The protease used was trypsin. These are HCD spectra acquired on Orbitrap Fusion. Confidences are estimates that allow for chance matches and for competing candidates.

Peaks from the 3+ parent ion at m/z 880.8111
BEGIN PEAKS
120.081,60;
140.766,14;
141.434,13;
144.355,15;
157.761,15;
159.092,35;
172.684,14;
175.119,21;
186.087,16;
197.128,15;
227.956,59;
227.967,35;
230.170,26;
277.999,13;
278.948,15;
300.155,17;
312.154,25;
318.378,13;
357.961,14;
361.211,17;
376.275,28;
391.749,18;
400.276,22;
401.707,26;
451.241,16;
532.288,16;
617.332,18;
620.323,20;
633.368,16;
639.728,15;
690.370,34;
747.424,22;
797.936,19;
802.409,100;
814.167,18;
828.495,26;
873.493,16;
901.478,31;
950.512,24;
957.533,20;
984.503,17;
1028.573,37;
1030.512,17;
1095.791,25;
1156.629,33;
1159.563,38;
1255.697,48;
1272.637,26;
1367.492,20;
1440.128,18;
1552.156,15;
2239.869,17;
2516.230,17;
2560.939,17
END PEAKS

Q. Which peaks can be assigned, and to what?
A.
- y1 +R, 175.119
- y7, 828.495
- y8 +E, 957.533
- y9 +A, 1028.573
- y10 +Q, 1156.629
- y11 +V, 1255.697
- b2 +[+229.1629]-AV, 400.276
- b4 +GC[+57.0215], 617.332
- b6 +GQ, 802.409
- b7 +V, 901.478
- b8 +E, 1030.512
- b9 +E, 1159.563
- b10 +L, 1272.637
- whole tag, 230.170

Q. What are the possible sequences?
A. [+229.1629]-AVGC[+57.0215]GQVEELIVQAENELILAR (99%)

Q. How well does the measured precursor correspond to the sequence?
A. Compared with the calculated m/z (880.8125), the error amounts to -1.5 ppm.

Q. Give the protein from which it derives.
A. NADH dehydrogenase (Ubiquinone) 13 kDa B subunit (ND-13B, Q9VTB4), residues 71 to 92.

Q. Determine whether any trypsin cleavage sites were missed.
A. Count: 0.